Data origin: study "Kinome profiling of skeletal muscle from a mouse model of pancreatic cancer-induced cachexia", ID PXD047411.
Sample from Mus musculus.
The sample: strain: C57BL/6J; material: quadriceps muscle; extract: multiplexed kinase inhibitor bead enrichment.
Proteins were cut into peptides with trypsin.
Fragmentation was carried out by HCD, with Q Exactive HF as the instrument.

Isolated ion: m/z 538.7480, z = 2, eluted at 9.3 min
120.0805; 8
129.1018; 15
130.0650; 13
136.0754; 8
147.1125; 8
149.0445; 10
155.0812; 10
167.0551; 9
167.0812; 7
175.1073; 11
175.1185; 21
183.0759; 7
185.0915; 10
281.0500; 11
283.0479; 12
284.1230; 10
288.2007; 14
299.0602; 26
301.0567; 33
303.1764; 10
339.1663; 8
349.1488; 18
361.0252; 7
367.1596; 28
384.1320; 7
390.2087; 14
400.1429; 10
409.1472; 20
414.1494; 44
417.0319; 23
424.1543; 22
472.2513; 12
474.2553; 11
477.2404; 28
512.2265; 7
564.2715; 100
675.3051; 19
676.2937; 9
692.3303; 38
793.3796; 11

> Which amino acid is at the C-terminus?
Residue: arginine (R).

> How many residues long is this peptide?
It has 10 residues.

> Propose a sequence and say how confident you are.
[-17.0265]-QATTQSSSQR, 0.99

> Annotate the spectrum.
564.2715: y5
692.3303: y6
477.2404: y4
367.1596: b4-H2O
175.1185: y1
675.3051: y6-NH3
390.2087: y3
793.3796: y7
303.1764: y2
284.1230: b3
155.0812: a2
183.0759: b2

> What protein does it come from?
Myomesin 2 (Myom2, Q14BI5), residues 37 to 46.

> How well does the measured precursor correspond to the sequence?
The calculated m/z equals 538.7520; accordingly, the error equals -7.4 ppm.